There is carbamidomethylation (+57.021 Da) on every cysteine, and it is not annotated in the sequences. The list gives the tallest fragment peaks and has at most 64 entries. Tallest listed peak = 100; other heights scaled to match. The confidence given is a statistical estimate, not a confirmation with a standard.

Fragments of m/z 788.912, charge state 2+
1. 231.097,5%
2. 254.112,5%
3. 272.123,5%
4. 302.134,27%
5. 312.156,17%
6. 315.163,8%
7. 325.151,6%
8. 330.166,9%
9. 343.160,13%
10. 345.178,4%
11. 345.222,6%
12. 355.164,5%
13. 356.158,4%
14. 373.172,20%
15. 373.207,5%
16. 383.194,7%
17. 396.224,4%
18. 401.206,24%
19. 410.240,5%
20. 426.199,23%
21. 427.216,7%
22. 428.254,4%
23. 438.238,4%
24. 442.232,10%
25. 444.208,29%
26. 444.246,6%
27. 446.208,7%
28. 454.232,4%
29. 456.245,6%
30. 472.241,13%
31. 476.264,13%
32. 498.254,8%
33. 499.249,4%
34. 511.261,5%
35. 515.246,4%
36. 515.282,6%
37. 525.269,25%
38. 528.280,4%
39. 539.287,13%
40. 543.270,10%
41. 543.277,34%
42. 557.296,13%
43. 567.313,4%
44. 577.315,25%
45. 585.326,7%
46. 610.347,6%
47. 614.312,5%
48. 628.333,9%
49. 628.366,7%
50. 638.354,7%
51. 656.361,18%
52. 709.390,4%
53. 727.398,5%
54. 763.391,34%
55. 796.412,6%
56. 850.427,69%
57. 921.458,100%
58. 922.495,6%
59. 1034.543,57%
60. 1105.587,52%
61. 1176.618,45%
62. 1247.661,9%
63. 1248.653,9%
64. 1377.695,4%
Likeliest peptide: VTEAAAIASWTMLGR
Probability: 99%
Modifications: none | Formula: C69H113N19O21S | Calculated monoisotopic mass: 1575.8079 Da | Share of listed intensity explained: 74% | Taxon: Caulobacter vibrioides | Measured neutral mass: 1575.809 Da
Fragment ions:
231.097 TE internal
254.112 EAA-H2O internal
272.123 EAA internal
302.134 TEA internal
312.156 b3-H2O
330.166 b3
343.160 EAAA internal
345.222 y3
373.172 TEAA internal
373.207 a4
383.194 b4-H2O
401.206 b4
444.246 a5
454.232 b5-H2O
472.241 b5
476.264 y4
515.282 a6
525.269 b6-H2O
543.277 b6
577.315 y5
628.366 a7
638.354 b7-H2O
656.361 b7
709.390 b8-H2O
727.398 b8
763.391 y6
796.412 b9-H2O
850.427 y7
921.458 y8
1034.543 y9
1105.587 y10
1176.618 y11
1247.661 y12

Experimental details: Sample: Caulobacter vibrioides NA1000. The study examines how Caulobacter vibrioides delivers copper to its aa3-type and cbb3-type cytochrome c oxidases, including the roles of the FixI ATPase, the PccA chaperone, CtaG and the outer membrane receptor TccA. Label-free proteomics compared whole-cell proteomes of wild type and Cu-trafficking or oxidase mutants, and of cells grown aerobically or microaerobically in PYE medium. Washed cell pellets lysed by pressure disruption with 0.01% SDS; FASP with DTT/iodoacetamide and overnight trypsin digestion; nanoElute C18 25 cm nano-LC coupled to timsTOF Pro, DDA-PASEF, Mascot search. Sample details: strain: NA1000; material: whole cells. The protein sample was treated with trypsin for digestion. Instrument: timsTOF Pro.